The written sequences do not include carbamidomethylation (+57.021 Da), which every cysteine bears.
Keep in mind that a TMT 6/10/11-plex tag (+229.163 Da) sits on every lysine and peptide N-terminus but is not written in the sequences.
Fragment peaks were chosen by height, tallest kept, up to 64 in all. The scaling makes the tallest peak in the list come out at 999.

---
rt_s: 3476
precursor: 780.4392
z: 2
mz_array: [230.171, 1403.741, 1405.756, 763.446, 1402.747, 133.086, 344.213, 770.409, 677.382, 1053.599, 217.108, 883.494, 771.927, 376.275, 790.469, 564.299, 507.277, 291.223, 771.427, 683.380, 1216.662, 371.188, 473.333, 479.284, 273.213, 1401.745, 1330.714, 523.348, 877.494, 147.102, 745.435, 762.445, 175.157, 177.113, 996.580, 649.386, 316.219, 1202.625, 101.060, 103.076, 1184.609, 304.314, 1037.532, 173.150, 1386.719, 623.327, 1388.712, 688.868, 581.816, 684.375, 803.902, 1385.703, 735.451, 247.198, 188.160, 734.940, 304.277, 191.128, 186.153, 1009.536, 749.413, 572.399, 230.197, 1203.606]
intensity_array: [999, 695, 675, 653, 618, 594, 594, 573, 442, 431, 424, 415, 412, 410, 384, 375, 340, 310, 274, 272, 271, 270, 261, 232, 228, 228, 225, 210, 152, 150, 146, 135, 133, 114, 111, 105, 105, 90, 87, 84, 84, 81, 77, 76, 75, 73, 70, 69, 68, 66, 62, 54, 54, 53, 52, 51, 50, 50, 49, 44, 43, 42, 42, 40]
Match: NYGLLSCFK [0.99]
Mods: only the fixed ones; Explained intensity: 50%; Bonds covered: 8 of 8; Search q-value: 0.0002; From protein: Somatotropin (Gh1, P01244); Protein positions: 183-191; Taxon: Rattus norvegicus
Peak labels: cleaved tag (230.17), a1 (316.22), b1 (344.21), y1 (376.28), a2 (479.28), b2 (507.28), y2 (523.35), b3 (564.30), a4 (649.39), b4 (677.38), y3 (683.38), y4 (770.41), precursor-H2O 2+ (771.43), precursor-NH3 2+ (771.93), b5 (790.47), b6 (877.49), y5 (883.49), y6 (996.58), a7 (1009.54), b7 (1037.53), y7 (1053.60), b8 (1184.61), y8 (1216.66)

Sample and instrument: The sample is from Rattus norvegicus. Recorded for this sample: material: adenohypophysis; multiplexed conditions: negative control and GnRH (gonadorelin) treated. The digesting enzyme was trypsin. MS/MS on Q Exactive HF, fragmentation by HCD.